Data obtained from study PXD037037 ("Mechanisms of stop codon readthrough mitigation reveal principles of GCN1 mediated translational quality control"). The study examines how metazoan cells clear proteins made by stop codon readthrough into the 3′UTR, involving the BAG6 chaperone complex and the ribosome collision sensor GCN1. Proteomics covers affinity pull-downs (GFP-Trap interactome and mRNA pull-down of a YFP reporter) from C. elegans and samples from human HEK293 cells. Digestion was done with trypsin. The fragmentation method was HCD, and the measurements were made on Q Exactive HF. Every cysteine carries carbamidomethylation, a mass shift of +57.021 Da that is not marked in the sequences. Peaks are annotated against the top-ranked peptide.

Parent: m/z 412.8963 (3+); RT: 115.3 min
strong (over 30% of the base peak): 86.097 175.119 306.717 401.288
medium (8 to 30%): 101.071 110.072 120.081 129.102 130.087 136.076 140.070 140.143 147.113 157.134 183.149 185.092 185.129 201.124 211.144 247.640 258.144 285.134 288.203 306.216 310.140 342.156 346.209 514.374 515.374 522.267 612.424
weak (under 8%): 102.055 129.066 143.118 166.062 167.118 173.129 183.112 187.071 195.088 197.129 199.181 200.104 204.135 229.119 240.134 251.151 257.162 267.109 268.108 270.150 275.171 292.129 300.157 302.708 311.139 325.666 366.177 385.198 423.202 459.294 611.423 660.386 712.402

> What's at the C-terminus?
Lysine, K.

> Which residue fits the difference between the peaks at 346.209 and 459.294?
They sit 113.085 apart, and that matches leucine or isoleucine (L/I) (residue mass 113.084).

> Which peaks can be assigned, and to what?
147.11 (y1) | 275.17 (y2) | 346.21 (y3) | 459.29 (y4) | 229.12 (b2) | 366.18 (b3) | 423.20 (b4) | 522.27 (b5) | 325.67 (b6++) | 129.10 (y1-H2O) | 130.09 (y1-NH3) | 257.16 (y2-H2O) | 258.14 (y2-NH3) | 201.12 (a2) | 86.10 (imm. L/I) | 101.07 (imm. Q) | 102.06 (imm. E) | 110.07 (imm. H)

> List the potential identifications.
VEHGVQQLAQK (99%)

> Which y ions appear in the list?
y1, y2, y3 and y4.

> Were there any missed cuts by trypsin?
No.